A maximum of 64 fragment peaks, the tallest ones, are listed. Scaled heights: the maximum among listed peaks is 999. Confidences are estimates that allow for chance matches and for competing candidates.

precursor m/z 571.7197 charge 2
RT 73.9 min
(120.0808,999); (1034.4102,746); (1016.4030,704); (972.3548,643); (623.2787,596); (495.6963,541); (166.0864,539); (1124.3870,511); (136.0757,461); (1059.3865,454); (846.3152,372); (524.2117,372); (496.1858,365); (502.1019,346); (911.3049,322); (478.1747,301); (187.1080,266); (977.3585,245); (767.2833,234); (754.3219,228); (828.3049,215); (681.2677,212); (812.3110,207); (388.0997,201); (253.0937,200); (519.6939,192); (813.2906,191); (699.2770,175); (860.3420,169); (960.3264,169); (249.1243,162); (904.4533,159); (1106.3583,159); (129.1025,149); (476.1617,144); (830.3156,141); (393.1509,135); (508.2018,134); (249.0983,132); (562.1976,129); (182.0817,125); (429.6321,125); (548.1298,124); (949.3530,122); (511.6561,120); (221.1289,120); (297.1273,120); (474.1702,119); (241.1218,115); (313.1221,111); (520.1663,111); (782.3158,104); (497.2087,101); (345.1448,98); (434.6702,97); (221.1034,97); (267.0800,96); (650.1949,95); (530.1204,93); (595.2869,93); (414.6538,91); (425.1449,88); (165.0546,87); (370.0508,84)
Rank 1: EHAMETMM(ox)F
Probability correct: 50%
Alternative assignments: EHAMETM(ox)MF (40%)
Source protein: Protein S100-A10 (S100A10, P60903); Species: Homo sapiens
Interpreted peaks for the leading candidate:
(120.0808,999) immonium F; (1034.4102,746) unknown; (1016.4030,704) unknown; (972.3548,643) unknown; (623.2787,596) unknown; (495.6963,541) unknown; (166.0864,539) y1; (1124.3870,511) unknown; (136.0757,461) unknown; (1059.3865,454) unknown; (846.3152,372) unknown; (524.2117,372) unknown; (496.1858,365) unknown; (502.1019,346) unknown; (911.3049,322) unknown; (478.1747,301) unknown; (187.1080,266) unknown; (977.3585,245) b8; (767.2833,234) unknown; (754.3219,228) unknown; (828.3049,215) unknown; (681.2677,212) b6-H2O; (812.3110,207) b7-H2O; (388.0997,201) unknown; (253.0937,200) unknown; (519.6939,192) unknown; (813.2906,191) unknown; (699.2770,175) b6; (860.3420,169) unknown; (960.3264,169) unknown; (249.1243,162) y2-CH4SO; (904.4533,159) unknown; (1106.3583,159) unknown; (129.1025,149) unknown; (476.1617,144) unknown; (830.3156,141) b7; (393.1509,135) unknown; (508.2018,134) unknown; (249.0983,132) b2-H2O; (562.1976,129) unknown; (182.0817,125) unknown; (429.6321,125) unknown; (548.1298,124) unknown; (949.3530,122) a8; (511.6561,120) unknown; (221.1289,120) unknown; (297.1273,120) unknown; (474.1702,119) unknown; (241.1218,115) unknown; (313.1221,111) y2; (520.1663,111) unknown; (782.3158,104) unknown; (497.2087,101) unknown; (345.1448,98) unknown; (434.6702,97) unknown; (221.1034,97) unknown; (267.0800,96) unknown; (650.1949,95) unknown; (530.1204,93) unknown; (595.2869,93) unknown; (414.6538,91) unknown; (425.1449,88) unknown; (165.0546,87) unknown; (370.0508,84) unknown

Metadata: The sample is from Homo sapiens. The sample: material: primary tumor tissue (colon); clinical group: colorectal adenocarcinoma; extract: HLA class I peptides (W6/32 immunoprecipitation). Enzyme field: none; sample not digested. The instrument in this experiment was Orbitrap Ascend.